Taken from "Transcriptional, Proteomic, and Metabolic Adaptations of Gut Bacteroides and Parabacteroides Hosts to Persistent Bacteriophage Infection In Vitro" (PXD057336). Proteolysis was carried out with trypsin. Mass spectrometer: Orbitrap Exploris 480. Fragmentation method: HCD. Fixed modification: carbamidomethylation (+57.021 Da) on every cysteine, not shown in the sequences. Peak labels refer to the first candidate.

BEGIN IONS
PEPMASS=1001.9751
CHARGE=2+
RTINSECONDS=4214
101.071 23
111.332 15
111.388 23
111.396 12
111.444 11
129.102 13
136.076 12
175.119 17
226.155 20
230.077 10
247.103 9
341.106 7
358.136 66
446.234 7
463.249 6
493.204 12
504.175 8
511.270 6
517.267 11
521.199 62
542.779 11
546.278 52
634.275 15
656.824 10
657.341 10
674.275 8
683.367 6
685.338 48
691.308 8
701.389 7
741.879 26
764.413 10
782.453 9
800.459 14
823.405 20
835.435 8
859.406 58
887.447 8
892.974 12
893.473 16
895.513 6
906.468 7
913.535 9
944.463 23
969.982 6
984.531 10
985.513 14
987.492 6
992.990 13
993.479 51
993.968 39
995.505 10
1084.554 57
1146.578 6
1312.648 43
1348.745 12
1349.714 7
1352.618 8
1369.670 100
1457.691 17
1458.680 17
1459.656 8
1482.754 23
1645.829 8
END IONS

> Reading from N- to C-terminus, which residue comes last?
Arginine, symbol R.

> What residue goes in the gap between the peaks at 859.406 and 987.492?
With a residue mass of 128.095, lysine (K) matches the gap of 128.086.

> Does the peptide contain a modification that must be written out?
Negative.

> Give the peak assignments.
175.119 (y1 +R); 546.278 (y4 +AWN); 859.406 (y7 +PTD); 987.492 (y8 +K); 1084.554 (y9 +P); 542.779 (y9++); 1312.648 (y11 +PM); 656.824 (y11++); 1369.670 (y12 +G); 685.338 (y12++); 1482.754 (y13 +I); 741.879 (y13++); 1645.829 (y14 +Y); 823.405 (y14++); 887.447 (y15++ +Q); 944.463 (y16++ +N); 230.077 (b2 +DN); 358.136 (b3 +Q); 521.199 (b4 +Y); 691.308 (b6 +IG); 341.106 (b3-NH3); 504.175 (b4-NH3); 674.275 (b6-NH3); 493.204 (a4); 226.155 (internal-PK); 101.071 (Q immonium); 136.076 (Y immonium)

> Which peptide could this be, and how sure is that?
DNQYIGPMPKPTDAWNR
Probability correct: 0.99

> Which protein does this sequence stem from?
Calx-beta domain-containing protein (DWZ95_06060, A0A415NCM1, Bacteroides intestinalis), residues 216 to 232 (shared; other genes: 2).

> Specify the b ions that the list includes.
b2, b3, b4 and b6.